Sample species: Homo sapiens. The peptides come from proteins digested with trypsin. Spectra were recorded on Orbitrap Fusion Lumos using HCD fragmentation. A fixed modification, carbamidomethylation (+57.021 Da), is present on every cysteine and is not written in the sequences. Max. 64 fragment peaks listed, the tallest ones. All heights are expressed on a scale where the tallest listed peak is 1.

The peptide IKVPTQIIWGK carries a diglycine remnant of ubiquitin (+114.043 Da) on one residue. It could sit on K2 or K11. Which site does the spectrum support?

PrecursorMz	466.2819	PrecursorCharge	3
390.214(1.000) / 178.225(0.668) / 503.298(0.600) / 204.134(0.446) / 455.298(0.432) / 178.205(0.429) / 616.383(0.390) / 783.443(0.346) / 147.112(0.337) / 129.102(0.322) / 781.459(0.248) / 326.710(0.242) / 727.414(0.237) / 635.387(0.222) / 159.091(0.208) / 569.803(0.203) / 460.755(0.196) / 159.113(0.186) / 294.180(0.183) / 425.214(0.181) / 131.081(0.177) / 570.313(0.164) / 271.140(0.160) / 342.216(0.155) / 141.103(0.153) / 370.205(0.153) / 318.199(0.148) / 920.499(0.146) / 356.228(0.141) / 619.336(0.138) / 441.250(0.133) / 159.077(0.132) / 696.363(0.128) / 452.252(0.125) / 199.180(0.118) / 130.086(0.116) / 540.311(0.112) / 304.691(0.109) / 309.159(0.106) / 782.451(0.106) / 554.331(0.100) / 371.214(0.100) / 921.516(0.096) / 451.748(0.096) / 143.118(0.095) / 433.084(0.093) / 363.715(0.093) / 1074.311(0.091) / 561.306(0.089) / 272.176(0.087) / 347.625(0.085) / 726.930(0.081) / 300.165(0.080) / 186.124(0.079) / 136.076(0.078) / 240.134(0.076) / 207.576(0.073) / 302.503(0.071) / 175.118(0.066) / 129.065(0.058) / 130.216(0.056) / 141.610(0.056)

K2 fits y2 at 204.134, y3 at 390.214 and y4 at 503.298; the alternative, K11, fails to. It is on K2, making the peptide IK(+114.04)VPTQIIWGK.

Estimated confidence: 99%
Assigned peaks:
* 129.102 = y1-H2O
* 130.086 = y1-NH3
* 147.112 = y1
* 159.091 = Imm-W
* 186.124 = y2-H2O
* 204.134 = y2
* 318.199 = b5-H2O 2+
* 356.228 = b2
* 390.214 = y3
* 455.298 = b3
* 503.298 = y4
* 540.311 = internal-K(+114.04)VPT
* 616.383 = y5
* 635.387 = b5-H2O
* 727.414 = y6-NH3
* 781.459 = b6